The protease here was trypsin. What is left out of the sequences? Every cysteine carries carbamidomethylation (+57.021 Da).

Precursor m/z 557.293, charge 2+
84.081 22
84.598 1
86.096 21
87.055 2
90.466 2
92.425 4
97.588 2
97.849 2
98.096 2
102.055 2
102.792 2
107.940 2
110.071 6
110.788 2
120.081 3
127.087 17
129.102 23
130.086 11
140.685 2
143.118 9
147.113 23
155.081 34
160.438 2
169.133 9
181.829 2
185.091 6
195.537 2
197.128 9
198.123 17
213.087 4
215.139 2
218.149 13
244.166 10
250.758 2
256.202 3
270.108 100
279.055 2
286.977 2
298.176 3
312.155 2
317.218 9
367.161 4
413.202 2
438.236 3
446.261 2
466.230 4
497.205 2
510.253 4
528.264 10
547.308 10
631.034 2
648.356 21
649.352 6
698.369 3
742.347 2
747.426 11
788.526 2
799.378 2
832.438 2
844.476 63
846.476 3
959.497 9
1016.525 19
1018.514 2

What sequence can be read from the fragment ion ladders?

Given a precursor m/z of 557.293 and a charge of 2+, the neutral mass equals 1112.571 Da.

y series, read from the C-terminus, beginning at water plus a proton (19.018):
y1 147.113: +128.095 = K
y2 218.149: +71.036 = A
y3 317.218: +99.069 = V
y4 446.261: +129.043 = E
y5 547.308: +101.047 = T
y6 648.356: +101.048 = T
y7 747.426: +99.070 = V
y8 844.476: +97.050 = P
y9 959.497: +115.021 = D
y10 1016.525: +57.028 = G
What remains between the final y ion and the whole peptide (MH+)? 97.05 = P

b series, N-terminal residue first, counted from a proton (1.007):
b2 155.081: +154.074 = maybe G + P; order not shown
b3 270.108: +115.027 = D
b4 367.161: +97.053 = P
b5 466.230: +99.069 = V

matched_peptide = PGDPVTTEVAK; calculated_mass = 1112.571 Da.

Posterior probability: 0.99
Ions assigned:
ion	m/z
y1 +K	147.113
y2 +A	218.149
y3 +V	317.218
y4 +E	446.261
y5 +T	547.308
y6 +T	648.356
y7 +V	747.426
y8 +P	844.476
y9 +D	959.497
y10 +G	1016.525
b2 +PG	155.081
b3 +D	270.108
b4 +P	367.161
b5 +V	466.230
y1-H2O	129.102
y1-NH3	130.086
a2	127.087
a5	438.236
PV-CO internal	169.133
DP-CO internal	185.091
PV internal	197.128
DP internal	213.087
PVT internal	298.176
DPV internal	312.155
DPVT internal	413.202
PVTTE internal	528.264
imm(K-NH3)	84.081
imm(E)	102.055